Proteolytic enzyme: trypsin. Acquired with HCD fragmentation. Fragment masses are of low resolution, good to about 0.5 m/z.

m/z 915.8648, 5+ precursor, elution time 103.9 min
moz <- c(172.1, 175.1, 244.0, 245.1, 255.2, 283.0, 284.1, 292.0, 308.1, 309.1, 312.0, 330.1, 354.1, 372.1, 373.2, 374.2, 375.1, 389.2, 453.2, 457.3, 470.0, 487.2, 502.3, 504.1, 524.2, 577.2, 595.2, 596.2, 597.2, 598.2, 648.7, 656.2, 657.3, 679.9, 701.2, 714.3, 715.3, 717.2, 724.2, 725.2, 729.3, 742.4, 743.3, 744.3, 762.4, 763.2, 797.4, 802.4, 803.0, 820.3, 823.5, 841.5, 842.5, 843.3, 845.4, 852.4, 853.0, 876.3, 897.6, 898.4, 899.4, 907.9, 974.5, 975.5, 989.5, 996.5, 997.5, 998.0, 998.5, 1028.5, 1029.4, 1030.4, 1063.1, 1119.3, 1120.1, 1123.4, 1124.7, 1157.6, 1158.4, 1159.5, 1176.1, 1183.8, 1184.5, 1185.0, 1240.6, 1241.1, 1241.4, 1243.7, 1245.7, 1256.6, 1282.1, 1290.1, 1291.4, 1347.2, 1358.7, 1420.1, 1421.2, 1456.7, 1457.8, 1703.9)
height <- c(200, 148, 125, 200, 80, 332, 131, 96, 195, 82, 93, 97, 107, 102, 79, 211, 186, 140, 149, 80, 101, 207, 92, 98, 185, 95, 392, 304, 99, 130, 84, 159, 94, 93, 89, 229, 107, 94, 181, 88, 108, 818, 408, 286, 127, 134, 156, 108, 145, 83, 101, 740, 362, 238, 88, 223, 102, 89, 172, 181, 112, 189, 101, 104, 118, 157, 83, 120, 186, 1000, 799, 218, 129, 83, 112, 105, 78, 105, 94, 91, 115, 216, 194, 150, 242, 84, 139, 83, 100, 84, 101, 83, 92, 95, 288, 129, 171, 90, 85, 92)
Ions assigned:
175.1  y1 +R
312.0  y2 +H
1028.5  y8
1243.7  y10 +SK
1456.7  y12 +VN
802.4  y13++ +F
1183.8  y19++
1290.1  y21++ +VL
1420.1  y23++ +FL
308.1  b2 +[+57.0215]-LH
524.2  b4 +TD
595.2  b5 +A
742.4  b6 +F
841.5  b7 +V
1123.4  b10 +PGQ
577.2  b5-H2O
823.5  b7-H2O
1119.3  y18++ or y27+++
743.3  b6 isotope
842.5  b7 isotope
1029.4  y8 isotope
1457.8  y12 isotope
Best hit: [+57.0215]-LHTDAFVPGQPFELQFLVLENEYQVFVNSKPIC[+57.0215]QFAHR (uncertain); LH[+57.0215]TDAFVPGQPFELQFLVLENEYQVFVNSKPIC[+57.0215]QFAHR (outside chance)
These differ only in where the modification sits.